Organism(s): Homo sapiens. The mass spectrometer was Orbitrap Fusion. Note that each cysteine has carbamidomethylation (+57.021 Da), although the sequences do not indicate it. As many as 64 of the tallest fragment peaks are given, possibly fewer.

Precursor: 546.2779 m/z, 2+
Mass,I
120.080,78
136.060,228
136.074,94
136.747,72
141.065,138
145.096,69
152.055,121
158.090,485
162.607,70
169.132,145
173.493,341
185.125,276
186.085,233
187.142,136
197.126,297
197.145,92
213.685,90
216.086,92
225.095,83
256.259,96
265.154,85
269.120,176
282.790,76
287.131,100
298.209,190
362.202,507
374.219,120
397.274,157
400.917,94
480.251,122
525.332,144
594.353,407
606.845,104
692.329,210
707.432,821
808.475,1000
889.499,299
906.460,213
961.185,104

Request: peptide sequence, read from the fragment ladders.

The 2+ precursor ion, m/z 546.2779, has neutral mass 1090.541 Da.

Series: y; read from: C-terminus; start: water plus a proton (19.018):
y1 185.125: +166.107 = R(+10.01)
y2 298.209: +113.084 = L/I
y3 397.274: +99.065 = V
y4 525.332: +128.058 = Q
y5 692.329: +166.997 = S(+79.97)
y7 906.460: +214.131 = a mass that would fit L/I + T
Beyond the last y ion, up to the whole peptide (MH+): 185.09 = a mass that would fit A + N, or G + Q

Take a proton (1.007) as the start and read the b series from the N-terminus:
b2 186.085: +185.078 = a mass that would fit A + N, or G + Q
b3 287.131: +101.046 = T

b 287.131 plus y 692.329 differs from the neutral mass plus two protons by 113.10 = L/I

Sequence with mass gaps: (185.078 Da)TLS(ph)QVLR(+10). L is written for L/I.

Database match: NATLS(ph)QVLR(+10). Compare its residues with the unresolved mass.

Gap 185.078 -> NA (185.080)
Total: 1090.541 Da calculated, 1090.541 Da from the precursor.

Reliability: secure, 99%
Peaks accounted for: 158.09 is a2+ | 185.13 is y1+ | 186.09 is b2+ | 269.12 is b3-H2O+ | 287.13 is b3+ | 298.21 is y2+ | 397.27 is y3+ | 480.25 is y8-H2O++ | 525.33 is y4+ | 594.35 is y5-H3PO4+ | 692.33 is y5+ | 707.43 is y6-H3PO4+ | 808.48 is y7-H3PO4+ | 906.46 is y7+